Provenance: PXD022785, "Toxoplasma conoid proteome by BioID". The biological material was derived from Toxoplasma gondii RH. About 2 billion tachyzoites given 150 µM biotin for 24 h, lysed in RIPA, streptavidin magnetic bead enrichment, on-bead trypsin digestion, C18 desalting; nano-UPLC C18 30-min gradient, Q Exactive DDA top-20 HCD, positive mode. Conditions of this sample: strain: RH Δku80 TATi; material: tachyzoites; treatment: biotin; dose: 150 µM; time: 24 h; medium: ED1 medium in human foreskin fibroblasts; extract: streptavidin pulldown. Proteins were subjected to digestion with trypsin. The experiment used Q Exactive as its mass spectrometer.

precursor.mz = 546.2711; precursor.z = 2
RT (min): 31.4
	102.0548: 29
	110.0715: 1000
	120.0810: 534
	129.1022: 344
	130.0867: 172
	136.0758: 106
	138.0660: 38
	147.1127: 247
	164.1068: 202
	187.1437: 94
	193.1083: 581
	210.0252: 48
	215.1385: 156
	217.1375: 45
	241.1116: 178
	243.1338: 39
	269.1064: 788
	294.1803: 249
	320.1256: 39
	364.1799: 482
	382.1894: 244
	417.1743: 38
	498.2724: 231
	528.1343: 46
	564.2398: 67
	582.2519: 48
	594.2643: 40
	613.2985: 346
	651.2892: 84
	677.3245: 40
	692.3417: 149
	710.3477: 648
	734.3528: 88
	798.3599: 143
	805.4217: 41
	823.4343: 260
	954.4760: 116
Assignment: HMLPN(deam)GFFK - firm, 99%
PTMs: deamidation on N5 | Chemical formula: C52H74N12O12S | Calculated mass: 1090.5270 Da | Precursor error: +0.6 ppm | Share of listed intensity explained: 77% | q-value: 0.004 | Protein match: Ribosomal protein L32, putative (BN1205_108820, B6KLD4) | Position in protein: 67-75 | Protein's organism: Toxoplasma gondii | Observed mass: 1090.528 Da
Annotated peaks:
	102.0548: 29 = none
	110.0715: 1000 = imm H
	120.0810: 534 = imm F
	129.1022: 344 = y1-H2O
	130.0867: 172 = y1-NH3
	136.0758: 106 = none
	138.0660: 38 = none
	147.1127: 247 = y1
	164.1068: 202 = none
	187.1437: 94 = none
	193.1083: 581 = none
	210.0252: 48 = none
	215.1385: 156 = none
	217.1375: 45 = none
	241.1116: 178 = a2
	243.1338: 39 = none
	269.1064: 788 = b2
	294.1803: 249 = y2
	320.1256: 39 = int. N(deam)GF
	364.1799: 482 = b3-H2O
	382.1894: 244 = b3
	417.1743: 38 = int. PN(deam)GF
	498.2724: 231 = y4
	528.1343: 46 = none
	564.2398: 67 = none
	582.2519: 48 = none
	594.2643: 40 = b5
	613.2985: 346 = y5
	651.2892: 84 = b6
	677.3245: 40 = none
	692.3417: 149 = none
	710.3477: 648 = y6
	734.3528: 88 = none
	798.3599: 143 = b7
	805.4217: 41 = none
	823.4343: 260 = y7
	954.4760: 116 = y8